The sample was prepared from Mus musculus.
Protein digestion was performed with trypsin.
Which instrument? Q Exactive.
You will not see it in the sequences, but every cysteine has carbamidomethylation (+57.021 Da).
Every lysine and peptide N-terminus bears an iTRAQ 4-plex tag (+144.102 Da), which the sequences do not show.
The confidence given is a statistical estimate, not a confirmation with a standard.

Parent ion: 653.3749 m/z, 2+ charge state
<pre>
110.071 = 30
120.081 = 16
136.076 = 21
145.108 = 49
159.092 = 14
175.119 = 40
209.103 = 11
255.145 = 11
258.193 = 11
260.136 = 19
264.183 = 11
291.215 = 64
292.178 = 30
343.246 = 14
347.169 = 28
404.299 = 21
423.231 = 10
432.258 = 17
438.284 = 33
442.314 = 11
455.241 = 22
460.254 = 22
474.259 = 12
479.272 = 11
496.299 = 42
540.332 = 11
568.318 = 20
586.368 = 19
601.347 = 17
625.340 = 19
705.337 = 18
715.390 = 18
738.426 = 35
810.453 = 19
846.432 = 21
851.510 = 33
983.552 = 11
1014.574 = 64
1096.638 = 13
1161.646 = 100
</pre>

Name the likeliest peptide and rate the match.
FYLLEHAIR, near certain

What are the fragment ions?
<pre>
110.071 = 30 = immonium H
120.081 = 16 = immonium F
136.076 = 21 = immonium Y
145.108 = 49 = cleaved tag
159.092 = 14 = none
175.119 = 40 = y1
209.103 = 11 = internal-HA
255.145 = 11 = none
258.193 = 11 = none
260.136 = 19 = none
264.183 = 11 = a1
291.215 = 64 = none
292.178 = 30 = b1
343.246 = 14 = none
347.169 = 28 = none
404.299 = 21 = none
423.231 = 10 = none
432.258 = 17 = none
438.284 = 33 = none
442.314 = 11 = none
455.241 = 22 = b2
460.254 = 22 = none
474.259 = 12 = b6++
479.272 = 11 = y4-NH3
496.299 = 42 = y4
540.332 = 11 = a3
568.318 = 20 = none
586.368 = 19 = none
601.347 = 17 = none
625.340 = 19 = y5
705.337 = 18 = none
715.390 = 18 = none
738.426 = 35 = y6
810.453 = 19 = b5
846.432 = 21 = none
851.510 = 33 = y7
983.552 = 11 = none
1014.574 = 64 = y8
1096.638 = 13 = none
1161.646 = 100 = none
</pre>

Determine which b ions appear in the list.
b1, b2, b5 and b6.

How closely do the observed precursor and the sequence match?
The error is -0.8 ppm, given a calculated m/z of 653.3754.

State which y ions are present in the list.
y1, y4, y5, y6, y7 and y8.

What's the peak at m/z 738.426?
For m/z 738.426, the assignment is y6: the last 6 residues (LEHAIR), charge 1+.